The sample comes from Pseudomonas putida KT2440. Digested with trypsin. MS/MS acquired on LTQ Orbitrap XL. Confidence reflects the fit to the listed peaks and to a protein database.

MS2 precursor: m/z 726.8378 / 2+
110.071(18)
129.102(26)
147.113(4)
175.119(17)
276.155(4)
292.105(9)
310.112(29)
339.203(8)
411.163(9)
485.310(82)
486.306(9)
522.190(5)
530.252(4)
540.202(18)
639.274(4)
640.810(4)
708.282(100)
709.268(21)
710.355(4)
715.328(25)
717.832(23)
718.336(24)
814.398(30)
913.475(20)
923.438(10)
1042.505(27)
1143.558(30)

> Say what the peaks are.
814.398 y7, 1143.558 y10, 310.112 b3, 1042.505 y9, 715.328 y6, 718.336 prec-NH3 2+, 717.832 prec-H2O 2+, 913.475 y8, 110.071 imm H, 540.202 b5, 175.119 y1, 923.438 b9, 292.105 b3-H2O, 411.163 b4, 522.190 b5-H2O, 530.252 y4, 640.810 y11 2+, 639.274 b6

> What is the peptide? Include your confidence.
GDHTEVVNAPEER
Chance of being right: 0.99

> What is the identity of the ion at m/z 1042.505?
m/z 1042.505 is assigned as y9, that is, the last 9 residues (EVVNAPEER), charge 1+.

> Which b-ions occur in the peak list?
b3, b4, b5, b6 and b9.